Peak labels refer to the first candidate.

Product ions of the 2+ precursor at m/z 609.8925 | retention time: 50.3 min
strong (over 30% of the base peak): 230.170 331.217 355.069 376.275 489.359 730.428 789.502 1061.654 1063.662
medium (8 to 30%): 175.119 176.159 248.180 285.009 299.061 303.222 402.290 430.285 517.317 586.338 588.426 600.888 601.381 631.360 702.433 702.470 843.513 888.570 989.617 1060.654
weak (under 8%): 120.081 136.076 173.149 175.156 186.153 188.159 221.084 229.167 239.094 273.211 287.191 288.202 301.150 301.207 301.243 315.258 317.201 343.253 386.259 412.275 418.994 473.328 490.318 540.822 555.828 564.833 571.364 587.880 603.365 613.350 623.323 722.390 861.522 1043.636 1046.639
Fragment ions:
376.275,y1
489.359,y2
588.426,y3
702.470,y4
789.502,y5
888.570,y6
331.217,b1
430.285,b2
517.317,b3
631.360,b4
730.428,b5
843.513,b6
412.275,b2-18
613.350,b4-18
303.222,a1
402.290,a2
603.365,a4
702.433,a5
600.888,prec-18^2
601.381,prec-17^2
301.150,internal VSN
230.170,intact tag
Interpretation: [+229.1629]-TVSNVLK[+229.1629]
Assignment confidence: 99%
Modified residues: a TMT 6/10/11-plex tag on the N-terminus and a TMT 6/10/11-plex tag on K7
Elemental formula: C49[13C]8H101N11[15N]2O15
Mass error: -3.7 ppm
Explained intensity: 56%
Protein's organism: Drosophila melanogaster
Observed mass: 1217.770 Da
Residues whose order the peaks leave open: none

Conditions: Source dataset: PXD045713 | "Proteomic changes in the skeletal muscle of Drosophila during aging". The sample was obtained from Drosophila melanogaster. Conditions of this sample: run type: fraction series; strain: w1118; material: thorax (skeletal muscle), male; mixed conditions: age 1 week and 8 weeks; fraction: 1. Digest: trypsin. Fragmentation was carried out by HCD, with Orbitrap Fusion as the instrument.